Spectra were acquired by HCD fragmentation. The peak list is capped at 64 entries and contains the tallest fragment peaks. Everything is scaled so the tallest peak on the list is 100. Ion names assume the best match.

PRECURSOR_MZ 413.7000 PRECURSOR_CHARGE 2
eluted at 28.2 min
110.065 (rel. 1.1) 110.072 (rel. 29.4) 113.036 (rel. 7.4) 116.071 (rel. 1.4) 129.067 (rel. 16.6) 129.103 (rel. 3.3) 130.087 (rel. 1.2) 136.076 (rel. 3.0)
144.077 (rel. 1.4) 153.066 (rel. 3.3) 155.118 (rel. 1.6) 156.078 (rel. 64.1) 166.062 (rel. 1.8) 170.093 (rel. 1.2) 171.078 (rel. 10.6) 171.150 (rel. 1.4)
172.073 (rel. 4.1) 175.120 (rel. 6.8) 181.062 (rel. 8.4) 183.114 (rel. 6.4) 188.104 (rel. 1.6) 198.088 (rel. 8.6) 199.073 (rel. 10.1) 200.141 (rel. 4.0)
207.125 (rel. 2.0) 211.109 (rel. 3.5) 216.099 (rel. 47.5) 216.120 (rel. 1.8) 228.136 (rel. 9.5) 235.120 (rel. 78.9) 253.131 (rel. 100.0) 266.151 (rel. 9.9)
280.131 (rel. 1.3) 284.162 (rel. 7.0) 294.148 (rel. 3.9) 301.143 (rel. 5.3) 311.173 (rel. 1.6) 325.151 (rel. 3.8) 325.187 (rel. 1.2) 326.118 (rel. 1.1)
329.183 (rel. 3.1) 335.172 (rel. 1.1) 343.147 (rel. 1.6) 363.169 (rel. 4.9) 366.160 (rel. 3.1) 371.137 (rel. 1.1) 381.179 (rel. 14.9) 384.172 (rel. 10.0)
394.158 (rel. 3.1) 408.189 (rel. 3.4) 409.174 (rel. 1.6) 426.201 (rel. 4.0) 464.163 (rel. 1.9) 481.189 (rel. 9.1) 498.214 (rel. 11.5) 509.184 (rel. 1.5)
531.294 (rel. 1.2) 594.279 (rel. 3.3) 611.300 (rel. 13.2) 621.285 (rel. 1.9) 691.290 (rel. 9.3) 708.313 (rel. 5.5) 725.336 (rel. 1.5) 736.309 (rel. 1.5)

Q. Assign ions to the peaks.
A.
y1 +H	156.078
y2 +P	253.131
y3 +M	384.172
y4 +N	498.214
y5 +L	611.300
y6 +N	725.336
b2 +TN	216.099
b3 +L	329.183
y2-H2O	235.120
y3-H2O	366.160
y4-NH3	481.189
y5-NH3	594.279
y6-NH3	708.313
b2-H2O	198.088
b2-NH3	199.073
b3-H2O	311.173
b4-NH3	426.201
a2	188.104
internal NL-CO	200.141
internal NL	228.136
internal NMP	343.147
H immonium	110.072

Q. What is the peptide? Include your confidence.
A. TNLNMPH
Conf.: secure

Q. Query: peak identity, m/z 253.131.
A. Peak at m/z 253.131, assigned y2: the last 2 residues (PH), charge 1+.